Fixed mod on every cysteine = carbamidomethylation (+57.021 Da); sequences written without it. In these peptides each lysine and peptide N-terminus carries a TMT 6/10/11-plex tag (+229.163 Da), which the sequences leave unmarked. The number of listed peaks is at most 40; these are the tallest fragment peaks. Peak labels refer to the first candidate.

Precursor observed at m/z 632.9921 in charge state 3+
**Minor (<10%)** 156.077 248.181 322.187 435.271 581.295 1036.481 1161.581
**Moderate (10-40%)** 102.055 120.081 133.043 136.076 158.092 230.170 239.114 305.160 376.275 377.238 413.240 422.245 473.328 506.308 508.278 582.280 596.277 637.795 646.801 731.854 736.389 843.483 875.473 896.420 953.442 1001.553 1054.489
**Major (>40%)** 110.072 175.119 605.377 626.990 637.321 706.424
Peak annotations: 175.12 = y1; 322.19 = y2; 435.27 = y3; 506.31 = y4; 605.38 = y5; 706.42 = y6; 843.48 = y7; 422.25 = y7++; 1001.55 = y9; 1161.58 = y10; 581.30 = y10++; 377.24 = b1; 508.28 = b2; 637.32 = b3; 736.39 = b4; 896.42 = b5; 953.44 = b6; 1054.49 = b7; 596.28 = b8++; 646.80 = b9++; 731.85 = b11++; 158.09 = y1-NH3; 305.16 = y2-NH3; 413.24 = y7-H2O++; 1036.48 = b7-H2O; 637.80 = b9-H2O++; 626.99 = precursor-H2O+++; 239.11 = internal TH; 102.06 = imm(E); 110.07 = imm(H); 120.08 = imm(F); 133.04 = imm(C(cam)); 230.17 = cleaved tag
ID: FMEVCGTHTVAIFR
Confidence: almost certain, 99%
Modified residues: only the fixed ones | Chemical formula: C82[13C]4H134N21[15N]O22S2 | Explained intensity: 90% | Backbone bonds with an ion: 13 of 13 | Measured neutral mass: 1895.954 Da

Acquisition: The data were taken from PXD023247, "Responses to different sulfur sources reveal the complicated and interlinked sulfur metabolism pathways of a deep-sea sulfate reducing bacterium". The sample material stems from Oceanidesulfovibrio marinus. Recorded for this sample: run type: fraction series; strain: CS1; material: cells. Enzyme: trypsin. Measured on Q Exactive Plus (HCD).